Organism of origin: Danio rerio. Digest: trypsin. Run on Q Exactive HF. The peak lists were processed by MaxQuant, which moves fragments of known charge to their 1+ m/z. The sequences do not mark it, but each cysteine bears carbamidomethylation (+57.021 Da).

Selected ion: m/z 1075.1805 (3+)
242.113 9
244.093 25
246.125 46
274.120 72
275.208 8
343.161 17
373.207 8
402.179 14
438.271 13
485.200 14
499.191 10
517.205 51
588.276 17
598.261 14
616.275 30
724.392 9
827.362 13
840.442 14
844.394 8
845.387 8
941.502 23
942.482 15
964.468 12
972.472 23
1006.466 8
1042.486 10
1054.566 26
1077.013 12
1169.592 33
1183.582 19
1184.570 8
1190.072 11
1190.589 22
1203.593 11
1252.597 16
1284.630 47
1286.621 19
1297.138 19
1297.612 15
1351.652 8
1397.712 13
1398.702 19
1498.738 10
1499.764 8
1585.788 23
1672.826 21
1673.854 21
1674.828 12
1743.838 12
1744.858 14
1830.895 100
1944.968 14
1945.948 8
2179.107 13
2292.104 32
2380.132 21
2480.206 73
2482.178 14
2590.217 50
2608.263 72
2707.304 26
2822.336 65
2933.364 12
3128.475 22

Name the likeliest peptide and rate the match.
SWQDVQTSNAYLSASSTLDDITSSEVYKK
Confidence: very strong, 99%

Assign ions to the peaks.
int QD 244.093
a2 246.125
b2 274.120
y2 275.208
int QDV 343.161
b3 402.179
y3 438.271
b4-18 499.191
b4 517.205
a5 588.276
b5-18 598.261
b5 616.275
b7-18 827.362
y7 840.442
b7 845.387
y8 941.502
y9 1054.566
y10 1169.592
y22^2 1190.072
y11 1284.630
y12 1397.712
y13 1498.738
y14 1585.788
y15 1672.826
y16 1743.838
y17 1830.895
y21 2292.104
y23 2480.206
y24-18 2590.217
y24 2608.263
y25 2707.304
y26 2822.336
y27-17 2933.364